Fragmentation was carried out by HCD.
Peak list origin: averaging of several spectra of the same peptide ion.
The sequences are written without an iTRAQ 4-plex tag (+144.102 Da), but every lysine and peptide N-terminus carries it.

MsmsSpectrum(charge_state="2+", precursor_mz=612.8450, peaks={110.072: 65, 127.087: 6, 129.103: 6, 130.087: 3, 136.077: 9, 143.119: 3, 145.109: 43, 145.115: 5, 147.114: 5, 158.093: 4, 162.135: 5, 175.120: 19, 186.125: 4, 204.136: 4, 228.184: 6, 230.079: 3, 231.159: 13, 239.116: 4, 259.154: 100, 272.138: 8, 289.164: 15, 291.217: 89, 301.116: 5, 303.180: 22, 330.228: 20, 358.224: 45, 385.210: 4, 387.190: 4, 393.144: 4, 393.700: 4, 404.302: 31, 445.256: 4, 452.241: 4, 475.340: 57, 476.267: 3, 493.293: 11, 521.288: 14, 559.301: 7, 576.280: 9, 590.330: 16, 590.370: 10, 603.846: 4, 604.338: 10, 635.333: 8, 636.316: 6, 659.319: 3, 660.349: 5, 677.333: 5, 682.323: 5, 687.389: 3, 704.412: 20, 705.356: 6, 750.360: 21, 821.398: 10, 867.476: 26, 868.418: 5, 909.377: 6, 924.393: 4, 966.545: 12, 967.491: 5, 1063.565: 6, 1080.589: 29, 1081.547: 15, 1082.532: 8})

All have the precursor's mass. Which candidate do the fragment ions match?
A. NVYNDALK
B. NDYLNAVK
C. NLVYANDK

A, that is, NVYNDALK. The number of matched b and y ions is 13 for A, 3 for B and 3 for C.

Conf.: secure
Peak identities: y1 at 291.217; y2 at 404.302; y3 at 475.340; y4 at 590.370; y5 at 704.412; y6 at 867.476; y7 at 966.545; b1 at 259.154; b2 at 358.224; b3 at 521.288; b4 at 635.333; b5 at 750.360; b6 at 821.398; y5-NH3 at 687.389; a1 at 231.159; a2 at 330.228; a3 at 493.293; precursor-H2O(2+) at 603.846; precursor-NH3(2+) at 604.338; int. ND at 230.079; int. NDA at 301.116; int. YND at 393.144; imm. Y at 136.077; intact tag at 145.109